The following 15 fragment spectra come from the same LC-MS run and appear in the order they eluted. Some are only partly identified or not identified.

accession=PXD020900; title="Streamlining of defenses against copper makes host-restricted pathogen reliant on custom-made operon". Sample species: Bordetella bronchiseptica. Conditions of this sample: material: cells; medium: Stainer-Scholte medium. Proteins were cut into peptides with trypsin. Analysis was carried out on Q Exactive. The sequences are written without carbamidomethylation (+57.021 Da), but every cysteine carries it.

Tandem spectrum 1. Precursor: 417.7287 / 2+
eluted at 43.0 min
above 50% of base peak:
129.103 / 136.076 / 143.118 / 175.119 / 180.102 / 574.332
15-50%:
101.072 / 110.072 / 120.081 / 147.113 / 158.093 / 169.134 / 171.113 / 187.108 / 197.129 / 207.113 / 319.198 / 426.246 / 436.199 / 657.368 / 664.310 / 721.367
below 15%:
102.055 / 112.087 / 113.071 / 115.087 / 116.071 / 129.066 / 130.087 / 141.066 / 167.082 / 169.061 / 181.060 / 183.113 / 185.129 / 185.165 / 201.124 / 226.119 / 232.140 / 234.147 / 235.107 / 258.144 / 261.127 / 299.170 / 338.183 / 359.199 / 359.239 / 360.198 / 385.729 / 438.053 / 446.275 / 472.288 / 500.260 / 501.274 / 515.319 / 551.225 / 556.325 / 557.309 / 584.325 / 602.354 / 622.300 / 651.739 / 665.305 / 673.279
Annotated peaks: 175.119 = y1, 359.239 = y3, 574.332 = y5, 721.367 = y6, 261.127 = b2, 158.093 = y1-NH3, 556.325 = y5-H2O, 557.309 = y5-NH3, 657.368 = y6-CH4SO, 197.129 = b2-CH4SO, 385.729 = parent-CH4SO^2, 101.072 = immonium Q, 112.087 = immonium R-NH3
First choice: LM(+15.99)SQALR
Probability correct: 0.40
Alternatives: LM(+15.99)QTLGR - 0.15; another sequence or form - 0.45
Different peptides fit this precursor.

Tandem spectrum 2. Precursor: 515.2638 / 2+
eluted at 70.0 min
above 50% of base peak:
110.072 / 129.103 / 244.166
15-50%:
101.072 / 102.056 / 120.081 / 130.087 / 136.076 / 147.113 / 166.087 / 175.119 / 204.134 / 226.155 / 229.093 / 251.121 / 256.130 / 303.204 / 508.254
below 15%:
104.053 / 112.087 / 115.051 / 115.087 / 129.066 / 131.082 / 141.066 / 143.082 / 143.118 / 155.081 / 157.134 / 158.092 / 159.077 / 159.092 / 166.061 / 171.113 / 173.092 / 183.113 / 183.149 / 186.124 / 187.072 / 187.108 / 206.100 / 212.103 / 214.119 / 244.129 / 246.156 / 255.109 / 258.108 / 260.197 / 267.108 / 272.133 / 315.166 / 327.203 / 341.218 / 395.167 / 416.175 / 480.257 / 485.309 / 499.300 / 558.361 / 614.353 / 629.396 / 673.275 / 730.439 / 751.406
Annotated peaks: 147.113 = y1, 244.166 = y2, 485.309 = y5, 614.353 = y6, 751.406 = y7, 416.175 = b3, 673.275 = b6, 129.103 = y1-H2O, 130.087 = y1-NH3, 226.155 = y2-H2O, 251.121 = a2, 258.108 = int. EAG, 395.167 = int. HEAG, 102.056 = immonium E, 104.053 = immonium M, 110.072 = immonium H, 120.081 = immonium F
First choice: MFHEAGLPK
Probability correct: 0.95
Alternatives: none found
Probably co-isolated: GGNATAAALVGK [z=2] - 115.051 = b2, 204.134 = y2, 229.093 = b3, 303.204 = y3, 558.361 = y6, 629.396 = y7

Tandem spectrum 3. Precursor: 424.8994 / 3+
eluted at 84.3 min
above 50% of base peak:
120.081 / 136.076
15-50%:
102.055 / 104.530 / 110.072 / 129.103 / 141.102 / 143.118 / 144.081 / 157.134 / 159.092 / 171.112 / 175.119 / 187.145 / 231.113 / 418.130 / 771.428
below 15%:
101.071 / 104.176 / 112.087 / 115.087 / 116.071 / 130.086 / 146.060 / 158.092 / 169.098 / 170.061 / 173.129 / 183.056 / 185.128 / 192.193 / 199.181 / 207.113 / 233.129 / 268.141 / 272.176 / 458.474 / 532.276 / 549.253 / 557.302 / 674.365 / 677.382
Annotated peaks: 175.119 = y1, 674.365 = y5, 771.428 = y6, 171.112 = b2, 158.092 = y1-NH3, 143.118 = a2, 112.087 = immonium R-NH3, 136.076 = immonium Y, 159.092 = immonium W
First choice: AVYPAPAWNKR
Probability correct: 0.60
Alternatives: another sequence or form - 0.40

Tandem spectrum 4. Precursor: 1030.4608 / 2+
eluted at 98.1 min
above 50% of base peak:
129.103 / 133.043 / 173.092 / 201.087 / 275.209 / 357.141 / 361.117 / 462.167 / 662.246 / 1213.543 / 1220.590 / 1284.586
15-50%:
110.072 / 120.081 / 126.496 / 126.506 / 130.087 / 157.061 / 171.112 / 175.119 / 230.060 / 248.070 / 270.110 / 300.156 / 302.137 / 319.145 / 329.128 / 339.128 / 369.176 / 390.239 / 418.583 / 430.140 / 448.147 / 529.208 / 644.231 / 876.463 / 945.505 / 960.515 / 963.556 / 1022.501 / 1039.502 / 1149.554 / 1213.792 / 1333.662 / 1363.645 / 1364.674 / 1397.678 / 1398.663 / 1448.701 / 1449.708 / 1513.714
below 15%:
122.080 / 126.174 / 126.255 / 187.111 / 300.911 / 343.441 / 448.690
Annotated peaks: nothing assigned
First choice: none found

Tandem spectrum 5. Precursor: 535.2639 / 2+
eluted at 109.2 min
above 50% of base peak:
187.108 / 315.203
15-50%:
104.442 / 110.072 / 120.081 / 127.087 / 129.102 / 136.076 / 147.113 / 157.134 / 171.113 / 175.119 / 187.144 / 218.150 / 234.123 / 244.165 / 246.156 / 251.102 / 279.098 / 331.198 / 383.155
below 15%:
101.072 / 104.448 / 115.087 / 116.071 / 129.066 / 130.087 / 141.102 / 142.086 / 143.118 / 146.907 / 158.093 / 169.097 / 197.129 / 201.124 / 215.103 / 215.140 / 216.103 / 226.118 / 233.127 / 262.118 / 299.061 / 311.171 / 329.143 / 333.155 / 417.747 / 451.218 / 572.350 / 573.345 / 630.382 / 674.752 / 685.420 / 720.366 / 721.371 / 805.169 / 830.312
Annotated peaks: 147.113 = y1, 218.150 = y2, 315.203 = y3, 215.103 = b2, 129.102 = y1-H2O, 130.087 = y1-NH3, 201.124 = y2-NH3, 187.108 = a2, 136.076 = immonium Y
First choice: DVDYYVPAK
Probability correct: 0.45
Alternatives: another sequence or form - 0.55

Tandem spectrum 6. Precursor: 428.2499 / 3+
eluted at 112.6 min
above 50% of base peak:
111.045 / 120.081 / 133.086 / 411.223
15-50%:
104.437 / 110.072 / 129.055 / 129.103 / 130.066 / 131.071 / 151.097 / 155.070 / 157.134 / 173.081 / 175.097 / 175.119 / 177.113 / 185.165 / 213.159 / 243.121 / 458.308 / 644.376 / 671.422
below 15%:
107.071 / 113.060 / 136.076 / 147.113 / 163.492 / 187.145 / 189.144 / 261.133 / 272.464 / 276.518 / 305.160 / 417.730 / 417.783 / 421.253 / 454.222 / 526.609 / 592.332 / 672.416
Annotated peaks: nothing assigned
First choice: no reliable match

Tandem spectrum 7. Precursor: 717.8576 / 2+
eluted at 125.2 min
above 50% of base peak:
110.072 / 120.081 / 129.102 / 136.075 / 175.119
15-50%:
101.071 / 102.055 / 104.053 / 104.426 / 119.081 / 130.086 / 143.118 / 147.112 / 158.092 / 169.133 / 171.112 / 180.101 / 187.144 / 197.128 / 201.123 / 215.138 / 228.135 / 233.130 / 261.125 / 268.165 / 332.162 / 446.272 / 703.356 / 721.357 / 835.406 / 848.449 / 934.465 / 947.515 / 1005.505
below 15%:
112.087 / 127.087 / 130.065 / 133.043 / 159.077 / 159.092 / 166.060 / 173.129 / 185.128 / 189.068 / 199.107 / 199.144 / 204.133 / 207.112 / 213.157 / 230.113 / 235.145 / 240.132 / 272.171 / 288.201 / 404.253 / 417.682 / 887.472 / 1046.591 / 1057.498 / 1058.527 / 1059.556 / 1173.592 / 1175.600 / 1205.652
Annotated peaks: 175.119 = y1, 721.357 = y6, 835.406 = y7, 934.465 = y8, 1005.505 = y9, 1175.600 = y11, 158.092 = y1-NH3, 703.356 = y6-H2O, 101.071 = a2, 104.053 = immonium M, 112.087 = immonium R-NH3, 136.075 = immonium Y
First choice: GAMGLAVNAQSPYR
Probability correct: 0.70
Alternatives: M(+15.99)LATDLAPDSGTVK - 0.10; another sequence or form - 0.20
Different peptides fit this precursor.

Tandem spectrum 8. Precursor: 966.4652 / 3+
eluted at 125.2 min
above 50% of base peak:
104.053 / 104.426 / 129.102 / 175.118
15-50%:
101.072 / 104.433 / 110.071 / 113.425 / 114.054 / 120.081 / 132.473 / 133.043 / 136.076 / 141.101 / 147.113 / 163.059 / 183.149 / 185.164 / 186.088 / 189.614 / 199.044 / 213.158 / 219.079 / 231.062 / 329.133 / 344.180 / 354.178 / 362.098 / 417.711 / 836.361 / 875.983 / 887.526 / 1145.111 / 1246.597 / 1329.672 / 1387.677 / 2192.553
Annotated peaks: nothing assigned
First choice: no reliable match

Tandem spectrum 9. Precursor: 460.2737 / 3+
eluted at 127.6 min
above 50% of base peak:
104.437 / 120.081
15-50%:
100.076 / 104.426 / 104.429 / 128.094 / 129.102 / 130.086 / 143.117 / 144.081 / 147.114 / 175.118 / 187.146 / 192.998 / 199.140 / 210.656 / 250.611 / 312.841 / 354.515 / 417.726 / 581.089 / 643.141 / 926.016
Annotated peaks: nothing assigned
First choice: no peptide assigned

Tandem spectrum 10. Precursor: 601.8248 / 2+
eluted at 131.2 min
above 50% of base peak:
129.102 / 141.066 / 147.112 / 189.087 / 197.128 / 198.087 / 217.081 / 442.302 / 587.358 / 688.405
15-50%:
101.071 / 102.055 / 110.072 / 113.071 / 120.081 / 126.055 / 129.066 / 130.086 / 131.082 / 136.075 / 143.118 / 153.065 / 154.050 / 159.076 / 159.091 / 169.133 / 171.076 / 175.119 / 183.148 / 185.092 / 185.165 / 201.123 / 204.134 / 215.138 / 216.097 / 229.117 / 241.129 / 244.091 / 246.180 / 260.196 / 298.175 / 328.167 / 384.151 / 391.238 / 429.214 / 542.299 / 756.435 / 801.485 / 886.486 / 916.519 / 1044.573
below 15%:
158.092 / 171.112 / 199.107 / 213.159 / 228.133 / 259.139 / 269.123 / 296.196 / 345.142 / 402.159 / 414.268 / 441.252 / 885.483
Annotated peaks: nothing assigned
First choice: unidentified

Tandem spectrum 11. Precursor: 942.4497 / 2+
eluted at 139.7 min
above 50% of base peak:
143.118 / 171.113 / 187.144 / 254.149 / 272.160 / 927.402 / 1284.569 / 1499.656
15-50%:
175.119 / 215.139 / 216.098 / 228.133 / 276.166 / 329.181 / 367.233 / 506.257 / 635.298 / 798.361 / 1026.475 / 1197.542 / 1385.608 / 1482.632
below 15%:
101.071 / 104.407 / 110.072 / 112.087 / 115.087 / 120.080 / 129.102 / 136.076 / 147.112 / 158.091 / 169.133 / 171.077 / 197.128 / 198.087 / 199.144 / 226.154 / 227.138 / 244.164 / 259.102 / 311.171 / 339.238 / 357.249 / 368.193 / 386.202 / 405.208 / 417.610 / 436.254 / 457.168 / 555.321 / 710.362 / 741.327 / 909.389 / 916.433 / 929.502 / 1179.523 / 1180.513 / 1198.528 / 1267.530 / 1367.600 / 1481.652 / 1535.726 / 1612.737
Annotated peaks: nothing assigned
First choice: no confident match

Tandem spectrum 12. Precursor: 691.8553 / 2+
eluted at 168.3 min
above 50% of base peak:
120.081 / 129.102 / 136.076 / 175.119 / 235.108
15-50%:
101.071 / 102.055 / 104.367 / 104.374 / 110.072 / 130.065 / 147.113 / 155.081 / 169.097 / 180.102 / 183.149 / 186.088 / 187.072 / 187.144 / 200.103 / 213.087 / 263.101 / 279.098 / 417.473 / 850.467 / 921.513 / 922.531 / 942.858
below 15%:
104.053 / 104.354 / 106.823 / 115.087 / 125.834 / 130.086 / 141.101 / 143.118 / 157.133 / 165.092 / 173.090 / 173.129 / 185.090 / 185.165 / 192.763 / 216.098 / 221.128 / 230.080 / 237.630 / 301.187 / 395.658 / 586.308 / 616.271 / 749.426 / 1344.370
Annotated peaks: 175.119 = y1, 749.426 = y6, 850.467 = y7, 921.513 = y8, 263.101 = b2, 616.271 = b6-H2O, 235.108 = a2, 101.071 = immonium Q, 120.081 = immonium F, 136.076 = immonium Y
First choice: DFAQATLAVYQR
Probability correct: 0.75
Alternatives: another sequence or form - 0.25

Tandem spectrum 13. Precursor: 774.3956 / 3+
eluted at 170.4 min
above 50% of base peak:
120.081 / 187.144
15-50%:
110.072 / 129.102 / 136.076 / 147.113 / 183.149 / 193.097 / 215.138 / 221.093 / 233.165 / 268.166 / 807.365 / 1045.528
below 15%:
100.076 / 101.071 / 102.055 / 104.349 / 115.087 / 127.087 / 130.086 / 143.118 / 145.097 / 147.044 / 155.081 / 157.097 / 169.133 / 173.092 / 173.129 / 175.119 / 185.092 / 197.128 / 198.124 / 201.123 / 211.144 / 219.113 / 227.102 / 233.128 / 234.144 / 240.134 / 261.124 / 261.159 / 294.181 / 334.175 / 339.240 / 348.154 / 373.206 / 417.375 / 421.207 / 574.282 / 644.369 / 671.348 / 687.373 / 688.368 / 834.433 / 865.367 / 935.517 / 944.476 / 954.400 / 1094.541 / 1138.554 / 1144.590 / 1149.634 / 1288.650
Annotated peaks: nothing assigned
First choice: unassigned

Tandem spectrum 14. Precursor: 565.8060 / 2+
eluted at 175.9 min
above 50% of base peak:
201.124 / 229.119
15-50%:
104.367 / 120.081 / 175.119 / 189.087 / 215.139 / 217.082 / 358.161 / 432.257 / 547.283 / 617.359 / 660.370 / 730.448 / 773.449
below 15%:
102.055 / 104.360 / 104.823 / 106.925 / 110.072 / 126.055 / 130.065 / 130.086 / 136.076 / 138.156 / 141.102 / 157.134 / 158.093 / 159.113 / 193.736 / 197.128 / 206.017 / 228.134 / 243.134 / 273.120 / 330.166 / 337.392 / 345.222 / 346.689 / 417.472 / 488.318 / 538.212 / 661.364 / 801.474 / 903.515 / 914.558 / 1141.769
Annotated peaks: nothing assigned
First choice: no peptide assigned

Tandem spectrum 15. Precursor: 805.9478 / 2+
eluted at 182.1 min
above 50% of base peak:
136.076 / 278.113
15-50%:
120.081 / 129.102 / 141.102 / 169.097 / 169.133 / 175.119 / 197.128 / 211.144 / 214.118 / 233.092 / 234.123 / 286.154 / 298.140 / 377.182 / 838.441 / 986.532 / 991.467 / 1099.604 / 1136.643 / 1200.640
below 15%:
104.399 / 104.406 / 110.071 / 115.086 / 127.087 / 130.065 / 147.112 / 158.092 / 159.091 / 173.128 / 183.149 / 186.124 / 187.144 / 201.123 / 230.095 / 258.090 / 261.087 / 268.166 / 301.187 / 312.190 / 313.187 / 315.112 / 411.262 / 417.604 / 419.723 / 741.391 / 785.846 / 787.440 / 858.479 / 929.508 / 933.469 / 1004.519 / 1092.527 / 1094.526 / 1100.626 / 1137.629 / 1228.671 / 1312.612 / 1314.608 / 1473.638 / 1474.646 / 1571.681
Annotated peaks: 175.119 = y1, 787.440 = y7, 858.479 = y8, 929.508 = y9, 986.532 = y10, 1099.604 = y11, 1228.671 = y12, 312.190 = b3, 158.092 = y1-NH3, 286.154 = y2-NH3, 197.128 = b2-H2O, 187.144 = a2
First choice: LTPAEIGAATLQAAQR
Probability correct: 0.99
Alternatives: none found